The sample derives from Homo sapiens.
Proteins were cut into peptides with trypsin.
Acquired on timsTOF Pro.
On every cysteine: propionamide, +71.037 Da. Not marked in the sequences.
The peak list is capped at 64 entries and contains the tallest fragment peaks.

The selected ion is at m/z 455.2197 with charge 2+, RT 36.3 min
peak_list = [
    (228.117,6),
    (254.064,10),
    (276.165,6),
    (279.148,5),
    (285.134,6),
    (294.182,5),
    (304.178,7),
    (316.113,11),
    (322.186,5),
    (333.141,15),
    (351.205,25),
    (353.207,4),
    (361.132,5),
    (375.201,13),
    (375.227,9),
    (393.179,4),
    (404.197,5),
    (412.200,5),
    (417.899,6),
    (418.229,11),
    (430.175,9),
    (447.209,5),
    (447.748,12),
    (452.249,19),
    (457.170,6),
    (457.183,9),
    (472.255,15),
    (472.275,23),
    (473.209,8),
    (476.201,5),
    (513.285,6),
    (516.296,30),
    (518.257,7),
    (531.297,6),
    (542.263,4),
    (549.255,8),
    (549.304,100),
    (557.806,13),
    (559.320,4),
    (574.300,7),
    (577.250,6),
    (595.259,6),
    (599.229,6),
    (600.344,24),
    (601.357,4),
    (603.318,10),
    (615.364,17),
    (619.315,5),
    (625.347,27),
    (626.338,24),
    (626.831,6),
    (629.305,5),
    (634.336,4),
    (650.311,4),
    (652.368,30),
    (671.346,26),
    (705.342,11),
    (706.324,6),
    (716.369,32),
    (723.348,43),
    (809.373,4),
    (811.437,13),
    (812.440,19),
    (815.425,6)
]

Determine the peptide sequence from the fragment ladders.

The neutral mass calculated from the precursor m/z 455.2197 and charge 2+ is 908.425 Da.

y ions in order from the C-terminus, measured from water plus a proton (19.018):
y2 294.182: +275.164 = a gap consistent with F + K
y3 351.205: +57.023 = G
y4 452.249: +101.044 = T
y5 549.304: +97.055 = P
y6 723.348: +174.044 = C(+71.04)
From the final y ion to the full peptide (MH+): 186.08 = W

Sequence with mass gaps: WCPTG<gap 275.164>.

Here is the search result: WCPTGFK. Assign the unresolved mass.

FK accounts for the 275.164 gap (calc. 275.163).
The whole peptide comes to 908.421 Da, against 908.425 measured.

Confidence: confident, 99%
Peak assignments: y2 294.182; a2 333.141; y3 351.205; b2 361.132; internal CPTG 430.175; y4 452.249; y5-H2O 531.297; y5 549.304; y6-H2O 705.342; y6-NH3 706.324; y6 723.348